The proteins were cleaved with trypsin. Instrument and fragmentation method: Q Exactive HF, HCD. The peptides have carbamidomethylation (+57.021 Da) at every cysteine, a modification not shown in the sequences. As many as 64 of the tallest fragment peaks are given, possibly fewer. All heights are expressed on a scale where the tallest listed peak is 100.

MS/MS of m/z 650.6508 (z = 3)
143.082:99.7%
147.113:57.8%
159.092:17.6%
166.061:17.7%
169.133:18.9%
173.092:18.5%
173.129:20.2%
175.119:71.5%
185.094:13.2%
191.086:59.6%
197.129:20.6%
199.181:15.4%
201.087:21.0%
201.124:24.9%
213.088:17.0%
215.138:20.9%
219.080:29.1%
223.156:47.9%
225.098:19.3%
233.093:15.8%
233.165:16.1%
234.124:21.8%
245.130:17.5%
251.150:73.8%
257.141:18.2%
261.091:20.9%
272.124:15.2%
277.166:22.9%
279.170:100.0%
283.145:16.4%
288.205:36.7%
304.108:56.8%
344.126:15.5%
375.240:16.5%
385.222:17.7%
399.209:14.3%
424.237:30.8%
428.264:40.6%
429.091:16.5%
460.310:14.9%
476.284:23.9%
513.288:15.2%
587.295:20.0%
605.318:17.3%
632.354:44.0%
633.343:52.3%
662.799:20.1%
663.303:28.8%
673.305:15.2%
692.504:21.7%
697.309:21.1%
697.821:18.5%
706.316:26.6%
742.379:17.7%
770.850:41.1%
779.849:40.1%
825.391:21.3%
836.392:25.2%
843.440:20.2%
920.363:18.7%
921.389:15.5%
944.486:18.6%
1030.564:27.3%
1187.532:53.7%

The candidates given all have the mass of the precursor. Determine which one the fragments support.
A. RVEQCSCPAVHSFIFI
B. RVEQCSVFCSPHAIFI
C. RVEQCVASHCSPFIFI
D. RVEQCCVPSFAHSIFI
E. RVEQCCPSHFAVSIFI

A = RVEQCSCPAVHSFIFI. Series b and y, matched ions: 12 for A, 7 for B, 8 for C, 7 for D and 7 for E.

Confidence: 99%
Fragment matches: 257.141 b4^2+, 279.170 y2, 385.222 b3, 513.288 b4, 662.799 b11^2+, 663.303 b11^2+ isotope, 673.305 b5, 697.309 b12-18^2+, 706.316 b12^2+, 770.850 b13-18^2+, 779.849 b13^2+, 836.392 b14^2+, 920.363 b7, 1030.564 y9, 1187.532 b10